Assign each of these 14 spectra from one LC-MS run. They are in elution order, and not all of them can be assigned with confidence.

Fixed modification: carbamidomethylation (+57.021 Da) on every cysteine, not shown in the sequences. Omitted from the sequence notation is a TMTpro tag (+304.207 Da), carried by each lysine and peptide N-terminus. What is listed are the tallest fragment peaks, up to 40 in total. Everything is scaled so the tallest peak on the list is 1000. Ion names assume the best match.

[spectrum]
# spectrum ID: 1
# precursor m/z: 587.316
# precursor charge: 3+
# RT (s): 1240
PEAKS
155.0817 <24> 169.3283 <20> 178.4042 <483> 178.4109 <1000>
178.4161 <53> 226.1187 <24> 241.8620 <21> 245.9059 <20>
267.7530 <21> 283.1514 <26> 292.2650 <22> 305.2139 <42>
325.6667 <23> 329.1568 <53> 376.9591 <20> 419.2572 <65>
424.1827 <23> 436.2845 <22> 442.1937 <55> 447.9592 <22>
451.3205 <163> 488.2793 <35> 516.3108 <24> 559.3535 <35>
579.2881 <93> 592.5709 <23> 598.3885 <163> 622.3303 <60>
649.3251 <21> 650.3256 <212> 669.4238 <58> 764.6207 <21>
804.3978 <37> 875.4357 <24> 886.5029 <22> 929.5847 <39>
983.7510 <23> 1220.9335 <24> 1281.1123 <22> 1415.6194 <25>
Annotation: 650.3256 = b3+; 451.3205 = y1+; 598.3885 = y2+; 579.2881 = b2+; 419.2572 = b1+; 622.3303 = a3+; 669.4238 = y3+; 442.1937 = int(PGATD); 305.2139 = intact tag; 804.3978 = b5+; 226.1187 = int(APG); 875.4357 = b6+
Candidate peptides:
- NCAPGATDAFK (confidence 0.98)
Chemical formula: C64[13C]14H124N16[15N]4O23S
Theoretical neutral mass: 1758.9220 Da
Matched intensity: 31%
Cleavages seen: 8 of 10
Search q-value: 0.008

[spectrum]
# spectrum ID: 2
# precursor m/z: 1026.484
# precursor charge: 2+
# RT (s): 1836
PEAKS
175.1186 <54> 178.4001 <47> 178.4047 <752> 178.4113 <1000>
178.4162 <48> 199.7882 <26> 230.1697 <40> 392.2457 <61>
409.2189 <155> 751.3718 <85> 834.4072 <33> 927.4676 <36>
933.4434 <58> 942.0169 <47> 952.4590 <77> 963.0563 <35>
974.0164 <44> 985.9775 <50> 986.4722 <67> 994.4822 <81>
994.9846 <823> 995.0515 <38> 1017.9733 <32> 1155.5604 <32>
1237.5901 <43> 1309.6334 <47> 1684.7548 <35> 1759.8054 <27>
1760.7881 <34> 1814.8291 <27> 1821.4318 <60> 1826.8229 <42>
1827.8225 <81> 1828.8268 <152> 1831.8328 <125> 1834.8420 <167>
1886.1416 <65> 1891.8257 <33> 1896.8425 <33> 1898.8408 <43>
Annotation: 409.2189 = y3+; 751.3718 = b4+; 994.4822 = prec-CH4SO++; 392.2457 = b1+; 175.1186 = y1+; 1237.5901 = y10-CH4SO+; 834.4072 = b5-CH4SO+; 1017.9733 = prec-NH3++
Candidate peptides:
- SCQAM[+15.9949]FQQINDSFR (confidence 0.90)
Chemical formula: C80[13C]7H135N23[15N]2O28S2
Theoretical neutral mass: 2050.9525 Da
Matched intensity: 12%
Cleavages seen: 4 of 13
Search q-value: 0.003

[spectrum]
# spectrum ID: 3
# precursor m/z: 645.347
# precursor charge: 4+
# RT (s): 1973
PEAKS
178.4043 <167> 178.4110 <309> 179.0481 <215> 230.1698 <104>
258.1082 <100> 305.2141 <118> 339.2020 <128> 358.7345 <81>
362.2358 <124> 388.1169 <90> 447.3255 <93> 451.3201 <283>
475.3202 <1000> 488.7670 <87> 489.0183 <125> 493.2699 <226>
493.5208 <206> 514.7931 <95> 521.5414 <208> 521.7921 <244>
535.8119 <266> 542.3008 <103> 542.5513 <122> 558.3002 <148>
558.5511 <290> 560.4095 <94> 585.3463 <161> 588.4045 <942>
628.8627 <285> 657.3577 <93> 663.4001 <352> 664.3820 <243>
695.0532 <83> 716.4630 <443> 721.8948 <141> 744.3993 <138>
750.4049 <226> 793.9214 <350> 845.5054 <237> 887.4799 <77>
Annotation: no assignments
Candidate peptides: no confident match

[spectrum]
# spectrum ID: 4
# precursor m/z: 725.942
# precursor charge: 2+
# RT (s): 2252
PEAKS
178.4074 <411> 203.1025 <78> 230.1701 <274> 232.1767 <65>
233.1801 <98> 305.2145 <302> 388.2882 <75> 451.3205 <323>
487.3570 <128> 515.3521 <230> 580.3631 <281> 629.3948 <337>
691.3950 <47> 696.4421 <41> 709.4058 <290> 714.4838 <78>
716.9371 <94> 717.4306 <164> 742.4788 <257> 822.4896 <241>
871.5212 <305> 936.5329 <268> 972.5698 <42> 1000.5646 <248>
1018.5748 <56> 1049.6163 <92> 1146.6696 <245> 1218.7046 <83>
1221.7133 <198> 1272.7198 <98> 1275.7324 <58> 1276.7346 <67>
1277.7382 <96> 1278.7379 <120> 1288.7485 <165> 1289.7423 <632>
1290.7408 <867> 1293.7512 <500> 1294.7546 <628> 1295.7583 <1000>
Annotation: 629.3948 = b3+; 451.3205 = y1+; 871.5212 = b5+; 305.2145 = intact tag; 709.4058 = y3+; 580.3631 = y2+; 936.5329 = y5+; 742.4788 = b4+; 1000.5646 = b6+; 822.4896 = y4+; 515.3521 = b2+; 717.4306 = prec-NH3++; 487.3570 = a2+; 716.9371 = prec-H2O++; 1049.6163 = y6+; 714.4838 = a4+; 691.3950 = y3-H2O+; 972.5698 = a6+
Candidate peptides:
- PLNLEEK (confidence 0.90)
Chemical formula: C53[13C]14H113N11[15N]4O19
Theoretical neutral mass: 1449.8688 Da
Matched intensity: 39%
Cleavages seen: 6 of 6

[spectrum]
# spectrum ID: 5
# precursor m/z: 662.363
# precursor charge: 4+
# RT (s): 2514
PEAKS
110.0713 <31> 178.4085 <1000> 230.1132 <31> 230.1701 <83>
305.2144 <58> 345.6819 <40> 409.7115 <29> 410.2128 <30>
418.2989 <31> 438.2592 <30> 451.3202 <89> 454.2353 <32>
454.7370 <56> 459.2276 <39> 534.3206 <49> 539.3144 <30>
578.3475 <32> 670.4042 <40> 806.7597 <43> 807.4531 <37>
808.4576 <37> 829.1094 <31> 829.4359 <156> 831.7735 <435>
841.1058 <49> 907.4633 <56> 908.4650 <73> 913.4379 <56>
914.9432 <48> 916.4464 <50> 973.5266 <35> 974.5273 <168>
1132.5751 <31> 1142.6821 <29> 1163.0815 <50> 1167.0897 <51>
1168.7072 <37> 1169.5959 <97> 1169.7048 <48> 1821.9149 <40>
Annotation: no assignments
Candidate peptides: no confident match

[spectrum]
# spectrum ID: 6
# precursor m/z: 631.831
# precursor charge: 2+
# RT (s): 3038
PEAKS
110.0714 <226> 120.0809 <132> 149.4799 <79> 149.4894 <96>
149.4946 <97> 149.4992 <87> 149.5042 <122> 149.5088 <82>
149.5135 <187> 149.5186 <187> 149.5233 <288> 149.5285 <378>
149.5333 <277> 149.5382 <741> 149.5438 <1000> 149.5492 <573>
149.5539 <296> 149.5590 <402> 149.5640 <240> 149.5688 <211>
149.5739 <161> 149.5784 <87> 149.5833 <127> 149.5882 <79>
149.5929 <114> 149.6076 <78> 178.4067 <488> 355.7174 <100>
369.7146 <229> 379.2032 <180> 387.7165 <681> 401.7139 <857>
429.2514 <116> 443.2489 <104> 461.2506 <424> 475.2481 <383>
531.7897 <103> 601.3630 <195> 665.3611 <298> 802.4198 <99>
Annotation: no assignments
Candidate peptides: no reliable match

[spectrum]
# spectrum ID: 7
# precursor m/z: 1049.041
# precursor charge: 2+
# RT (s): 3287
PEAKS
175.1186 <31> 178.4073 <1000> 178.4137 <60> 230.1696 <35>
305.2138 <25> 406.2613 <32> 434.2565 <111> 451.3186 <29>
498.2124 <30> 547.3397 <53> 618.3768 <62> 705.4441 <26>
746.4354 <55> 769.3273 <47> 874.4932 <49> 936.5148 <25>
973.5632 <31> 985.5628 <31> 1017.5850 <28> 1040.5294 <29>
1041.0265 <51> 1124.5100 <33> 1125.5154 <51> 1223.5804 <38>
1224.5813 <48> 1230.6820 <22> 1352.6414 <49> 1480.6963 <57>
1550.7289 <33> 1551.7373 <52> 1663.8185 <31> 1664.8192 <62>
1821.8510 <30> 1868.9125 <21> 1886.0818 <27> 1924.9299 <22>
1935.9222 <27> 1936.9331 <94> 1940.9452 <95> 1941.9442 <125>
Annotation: 434.2565 = b1+; 1664.8192 = y14+ 13C; 618.3768 = b3+; 746.4354 = b4+; 547.3397 = b2+; 1551.7373 = y13+ 13C; 1041.0265 = prec-NH3++ 13C; 874.4932 = b5+; 1224.5813 = y10+ 13C; 769.3273 = y6+; 1223.5804 = y10+; 1124.5100 = y9+; 1550.7289 = y13+; 406.2613 = a1+; 1663.8185 = y14+; 973.5632 = b6+; 175.1186 = y1+; 498.2124 = y3+; 1040.5294 = prec-NH3++; 305.2138 = intact tag
Candidate peptides:
- ELAQQVQQVAAEYCR (confidence 0.99)
Chemical formula: C83[13C]7H146N24[15N]2O29S
Theoretical neutral mass: 2096.0645 Da
Matched intensity: 33%
Cleavages seen: 9 of 14
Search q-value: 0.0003

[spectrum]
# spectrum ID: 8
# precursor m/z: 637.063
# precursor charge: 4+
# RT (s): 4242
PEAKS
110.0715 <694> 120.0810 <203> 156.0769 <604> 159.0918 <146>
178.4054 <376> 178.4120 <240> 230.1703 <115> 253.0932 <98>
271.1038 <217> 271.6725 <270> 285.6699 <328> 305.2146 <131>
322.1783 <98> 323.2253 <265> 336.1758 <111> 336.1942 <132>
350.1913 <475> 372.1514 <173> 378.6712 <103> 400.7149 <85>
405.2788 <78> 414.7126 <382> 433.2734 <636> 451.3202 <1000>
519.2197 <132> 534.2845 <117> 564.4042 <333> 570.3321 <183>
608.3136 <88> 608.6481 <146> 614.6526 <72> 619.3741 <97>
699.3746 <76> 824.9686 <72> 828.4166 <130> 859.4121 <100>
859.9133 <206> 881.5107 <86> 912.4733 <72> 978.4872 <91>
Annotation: no assignments
Candidate peptides: unknown

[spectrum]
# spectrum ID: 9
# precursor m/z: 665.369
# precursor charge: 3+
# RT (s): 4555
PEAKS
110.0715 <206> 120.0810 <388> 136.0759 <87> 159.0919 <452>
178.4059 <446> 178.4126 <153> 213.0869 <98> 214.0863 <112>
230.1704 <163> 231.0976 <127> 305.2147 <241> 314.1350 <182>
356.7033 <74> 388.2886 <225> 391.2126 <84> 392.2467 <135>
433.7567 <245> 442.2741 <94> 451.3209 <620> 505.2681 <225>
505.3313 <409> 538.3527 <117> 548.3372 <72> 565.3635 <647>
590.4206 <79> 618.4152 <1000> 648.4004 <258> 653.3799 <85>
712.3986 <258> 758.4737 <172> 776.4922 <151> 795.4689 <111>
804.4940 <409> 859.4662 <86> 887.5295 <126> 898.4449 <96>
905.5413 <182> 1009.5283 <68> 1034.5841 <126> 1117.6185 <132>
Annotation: 618.4152 = b3+; 565.3635 = y2+; 451.3209 = y1+; 159.0919 = W immonium; 505.3313 = b2+; 804.4940 = b4+; 120.0810 = F immonium; 648.4004 = y3-CH4SO+; 712.3986 = y3+; 305.2147 = intact tag; 905.5413 = b5+; 392.2467 = b1+; 1117.6185 = b7-H2O+; 231.0976 = int(TE); 887.5295 = b5-H2O+; 1034.5841 = b6+; 795.4689 = y4-CH4SO+; 213.0869 = int(TE-H2O); 859.4662 = y4+; 590.4206 = a3+; 356.7033 = y3++; 548.3372 = y2-NH3+
Candidate peptides:
- SLLWTETFM[+15.9949]NK (confidence 0.99)
Chemical formula: C79[13C]14H146N16[15N]4O25S
Theoretical neutral mass: 1993.0840 Da
Matched intensity: 67%
Cleavages seen: 10 of 10
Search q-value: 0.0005

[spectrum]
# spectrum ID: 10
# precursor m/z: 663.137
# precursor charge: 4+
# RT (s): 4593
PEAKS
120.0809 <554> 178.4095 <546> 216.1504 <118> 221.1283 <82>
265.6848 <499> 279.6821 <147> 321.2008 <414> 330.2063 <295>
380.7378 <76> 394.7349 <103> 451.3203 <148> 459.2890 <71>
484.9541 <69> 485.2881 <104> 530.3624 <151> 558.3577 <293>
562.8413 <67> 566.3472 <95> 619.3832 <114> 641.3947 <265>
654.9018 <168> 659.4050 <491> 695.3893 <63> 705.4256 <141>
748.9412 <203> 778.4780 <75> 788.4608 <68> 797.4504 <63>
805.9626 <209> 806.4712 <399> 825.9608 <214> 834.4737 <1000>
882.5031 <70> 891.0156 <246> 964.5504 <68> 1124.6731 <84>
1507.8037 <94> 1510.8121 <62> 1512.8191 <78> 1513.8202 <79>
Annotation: no assignments
Candidate peptides: no reliable match

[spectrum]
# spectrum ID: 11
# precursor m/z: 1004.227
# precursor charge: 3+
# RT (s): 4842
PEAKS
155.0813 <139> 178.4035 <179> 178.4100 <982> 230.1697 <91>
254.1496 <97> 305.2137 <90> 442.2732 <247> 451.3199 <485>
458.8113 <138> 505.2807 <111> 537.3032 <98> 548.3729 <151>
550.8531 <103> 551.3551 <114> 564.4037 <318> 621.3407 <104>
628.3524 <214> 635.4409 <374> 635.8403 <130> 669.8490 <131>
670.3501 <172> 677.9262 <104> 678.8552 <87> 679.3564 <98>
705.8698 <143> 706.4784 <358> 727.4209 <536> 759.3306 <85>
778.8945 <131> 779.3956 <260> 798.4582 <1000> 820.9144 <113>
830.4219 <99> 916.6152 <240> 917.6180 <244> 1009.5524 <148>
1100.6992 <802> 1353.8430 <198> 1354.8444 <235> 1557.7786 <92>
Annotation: 798.4582 = b4+; 1100.6992 = y8+; 727.4209 = b3+; 451.3199 = y1+; 635.4409 = y3+; 706.4784 = y4+; 564.4037 = y2+; 442.2732 = b1+; 917.6180 = y6+ 13C; 916.6152 = y6+; 1354.8444 = y11+ 13C; 628.3524 = b2+; 1353.8430 = y11+; 670.3501 = b10-H2O++ 13C; 1009.5524 = b7+; 155.0813 = int(PG); 458.8113 = y6++; 778.8945 = b12++; 669.8490 = b10-H2O++; 551.3551 = y8++ 13C; 505.2807 = b7++; 550.8531 = y8++; 537.3032 = int(PSPIAA); 679.3564 = b10++ 13C; 254.1496 = int(PGV); 305.2137 = intact tag; 678.8552 = b10++
Candidate peptides:
- HWVAPGGPYSAETPGVPSPIAALK (confidence 0.99)
Chemical formula: C128[13C]14H218N30[15N]4O37
Theoretical neutral mass: 3009.6573 Da
Matched intensity: 73%
Cleavages seen: 14 of 23
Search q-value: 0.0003

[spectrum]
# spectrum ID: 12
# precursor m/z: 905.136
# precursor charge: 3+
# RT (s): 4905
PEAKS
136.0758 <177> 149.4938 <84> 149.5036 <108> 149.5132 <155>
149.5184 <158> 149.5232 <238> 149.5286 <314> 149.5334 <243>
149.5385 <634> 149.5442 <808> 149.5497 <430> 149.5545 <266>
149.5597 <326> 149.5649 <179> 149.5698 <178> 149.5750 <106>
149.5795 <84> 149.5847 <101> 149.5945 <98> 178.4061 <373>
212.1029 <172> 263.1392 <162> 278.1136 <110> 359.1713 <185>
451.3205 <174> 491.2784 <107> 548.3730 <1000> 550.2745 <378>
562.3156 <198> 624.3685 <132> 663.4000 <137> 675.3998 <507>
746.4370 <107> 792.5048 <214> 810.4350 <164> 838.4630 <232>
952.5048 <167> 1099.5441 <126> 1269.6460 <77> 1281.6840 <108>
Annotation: 548.3730 = y2+; 675.3998 = b4+; 838.4630 = b5+; 562.3156 = b3+; 359.1713 = int(PNF); 136.0758 = Y immonium; 451.3205 = y1+; 952.5048 = b6+; 810.4350 = y4+; 663.4000 = y3+; 1099.5441 = b7+; 1281.6840 = y8+; 491.2784 = b2+; 746.4370 = y4-CH4SO+; 1269.6460 = b9+
Candidate peptides:
- ADAIYNM[+15.9949]IGYPNFIM[+15.9949]DPK (confidence 0.99)
Chemical formula: C111[13C]14H191N23[15N]4O35S2
Theoretical neutral mass: 2712.3788 Da
Matched intensity: 36%
Cleavages seen: 12 of 17
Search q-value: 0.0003

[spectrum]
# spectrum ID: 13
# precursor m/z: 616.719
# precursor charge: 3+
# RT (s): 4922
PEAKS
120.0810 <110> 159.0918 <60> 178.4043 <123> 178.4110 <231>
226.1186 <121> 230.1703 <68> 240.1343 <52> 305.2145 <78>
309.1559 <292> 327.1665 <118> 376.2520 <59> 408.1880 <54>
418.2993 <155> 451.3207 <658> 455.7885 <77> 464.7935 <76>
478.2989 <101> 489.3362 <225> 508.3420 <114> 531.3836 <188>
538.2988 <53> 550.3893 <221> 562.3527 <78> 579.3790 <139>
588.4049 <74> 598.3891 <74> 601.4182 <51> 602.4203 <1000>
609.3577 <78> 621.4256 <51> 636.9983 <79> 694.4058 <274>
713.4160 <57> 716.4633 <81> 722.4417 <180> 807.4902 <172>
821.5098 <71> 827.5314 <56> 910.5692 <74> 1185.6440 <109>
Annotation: no assignments
Candidate peptides: no reliable match

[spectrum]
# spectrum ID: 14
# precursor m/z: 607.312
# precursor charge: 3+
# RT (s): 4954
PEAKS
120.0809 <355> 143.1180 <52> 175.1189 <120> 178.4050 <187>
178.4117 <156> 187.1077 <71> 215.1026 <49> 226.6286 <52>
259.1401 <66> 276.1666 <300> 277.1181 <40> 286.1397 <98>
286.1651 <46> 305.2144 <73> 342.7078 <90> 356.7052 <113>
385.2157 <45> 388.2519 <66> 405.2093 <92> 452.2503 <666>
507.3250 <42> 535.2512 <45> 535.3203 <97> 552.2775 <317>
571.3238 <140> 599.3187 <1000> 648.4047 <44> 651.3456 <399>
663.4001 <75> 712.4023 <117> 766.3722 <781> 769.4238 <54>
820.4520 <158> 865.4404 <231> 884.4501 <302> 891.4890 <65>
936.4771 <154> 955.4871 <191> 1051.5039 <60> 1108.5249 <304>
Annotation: 599.3187 = b2+; 766.3722 = y6+; 452.2503 = b1+; 651.3456 = y5+; 120.0809 = F immonium; 552.2775 = y4+; 1108.5249 = y10+; 884.4501 = b5+; 276.1666 = y2+; 865.4404 = y7+; 955.4871 = b6+; 820.4520 = b5-CH4SO+; 936.4771 = y8+; 571.3238 = a2+; 175.1189 = y1+; 712.4023 = b3+; 286.1397 = int(LGD); 535.3203 = b2-CH4SO+; 405.2093 = y3+; 305.2144 = intact tag; 187.1077 = int(VD-CO); 259.1401 = y2-NH3+; 891.4890 = b6-CH4SO+; 1051.5039 = y9+; 769.4238 = b4+; 215.1026 = int(VD); 535.2512 = y4-NH3+; 648.4047 = b3-CH4SO+; 277.1181 = int(FE)
Candidate peptides:
- M[+15.9949]FLGDAVDVFETR (confidence 0.99)
Chemical formula: C75[13C]7H127N17[15N]2O25S
Theoretical neutral mass: 1818.9147 Da
Matched intensity: 87%
Cleavages seen: 12 of 12
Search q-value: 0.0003

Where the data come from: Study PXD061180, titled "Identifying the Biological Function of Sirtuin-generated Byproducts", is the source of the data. The origin of the sample is Homo sapiens. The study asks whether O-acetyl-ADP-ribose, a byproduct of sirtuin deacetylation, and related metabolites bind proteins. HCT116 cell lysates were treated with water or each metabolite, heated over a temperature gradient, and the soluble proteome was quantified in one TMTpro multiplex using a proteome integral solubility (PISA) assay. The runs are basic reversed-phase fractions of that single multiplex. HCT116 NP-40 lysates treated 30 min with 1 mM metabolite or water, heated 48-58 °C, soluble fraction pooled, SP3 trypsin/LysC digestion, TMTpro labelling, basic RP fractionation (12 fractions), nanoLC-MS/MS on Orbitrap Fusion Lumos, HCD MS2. Conditions of this sample: strain: HCT116; material: cell lysate; extract: soluble fraction after 48-58 °C heat gradient; multiplexed treatments: water control, O-acetyl-ADP-ribose, ADP-ribose, nicotinamide, NAD, AMP (1 mM each). Proteins were digested with trypsin. The spectra come from Orbitrap Fusion Lumos, and fragmentation was by HCD.